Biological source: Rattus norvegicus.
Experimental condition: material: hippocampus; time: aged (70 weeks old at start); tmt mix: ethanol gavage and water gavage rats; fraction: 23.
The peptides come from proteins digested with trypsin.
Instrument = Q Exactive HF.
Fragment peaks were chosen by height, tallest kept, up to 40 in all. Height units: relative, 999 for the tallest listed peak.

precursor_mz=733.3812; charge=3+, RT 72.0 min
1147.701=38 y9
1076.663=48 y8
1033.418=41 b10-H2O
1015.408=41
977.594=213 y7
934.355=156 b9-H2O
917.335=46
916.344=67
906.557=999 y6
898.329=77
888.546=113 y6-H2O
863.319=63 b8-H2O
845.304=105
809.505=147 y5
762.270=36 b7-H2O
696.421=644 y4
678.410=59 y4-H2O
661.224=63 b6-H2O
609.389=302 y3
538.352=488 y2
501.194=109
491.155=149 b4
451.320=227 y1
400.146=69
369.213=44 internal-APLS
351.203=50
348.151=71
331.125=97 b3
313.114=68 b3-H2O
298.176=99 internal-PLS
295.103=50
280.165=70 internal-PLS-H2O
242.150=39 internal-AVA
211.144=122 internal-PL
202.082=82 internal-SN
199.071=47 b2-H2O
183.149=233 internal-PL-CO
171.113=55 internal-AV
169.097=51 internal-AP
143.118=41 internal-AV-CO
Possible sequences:
- (+42.01)-SSNC(+57.02)TSTTAVAVAPLSASK(+304.21) - near certain, 99%
Modifications: acetylation on the N-terminus, carbamidomethylation on C4 and a TMTpro tag on K19; Chemical formula: C85[13C]7H157N23[15N]2O34S; Monoisotopic mass: 2197.1221 Da; Precursor error: -0.2 ppm; Explained intensity: 88%; Backbone bonds with an ion: 11 of 18; Protein: Phosphatidylinositol 5-phosphate 4-kinase type-2 beta (Pip4k2b, O88377)